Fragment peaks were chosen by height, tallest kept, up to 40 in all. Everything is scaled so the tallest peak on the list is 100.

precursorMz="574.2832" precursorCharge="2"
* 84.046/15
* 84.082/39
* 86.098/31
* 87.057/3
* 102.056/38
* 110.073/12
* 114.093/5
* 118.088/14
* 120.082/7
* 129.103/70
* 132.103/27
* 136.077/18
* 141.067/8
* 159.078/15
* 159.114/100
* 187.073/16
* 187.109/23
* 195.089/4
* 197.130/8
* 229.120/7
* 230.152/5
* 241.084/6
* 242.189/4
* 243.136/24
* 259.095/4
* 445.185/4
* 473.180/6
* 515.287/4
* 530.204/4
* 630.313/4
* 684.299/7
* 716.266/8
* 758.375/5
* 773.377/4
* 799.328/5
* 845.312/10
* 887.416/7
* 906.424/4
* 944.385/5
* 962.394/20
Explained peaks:
- y1, 132.103
- b2, 187.073
- b5, 515.287
- b6, 630.313
- b7, 758.375
- b8, 887.416
- y1-H2O, 114.093
- y2-H2O, 243.136
- a2, 159.078
- imm E-H2O, 84.046
- imm K-NH3, 84.082
- imm L/I, 86.098
- imm E, 102.056
Putative IDs:
1) GETKVDQEEL (0.99)
Modifications: none | Calculated mass: 1146.5404 Da | Precursor error: +9.9 ppm | Explained intensity: 38% | Bond coverage: 6 of 9 | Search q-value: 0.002 | Organism: Homo sapiens | Order not shown by the fragments: G1-E2, T3-V5

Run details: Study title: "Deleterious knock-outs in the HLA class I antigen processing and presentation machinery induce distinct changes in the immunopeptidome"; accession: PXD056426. The sample analysed here came from Homo sapiens. Sample conditions: strain: HAP1; material: cultured cells; extract: HLA class I immunopeptides (W6/32 immunoprecipitation). Take into account that no protease digestion was applied to these peptides. These are HCD spectra acquired on Q Exactive HF.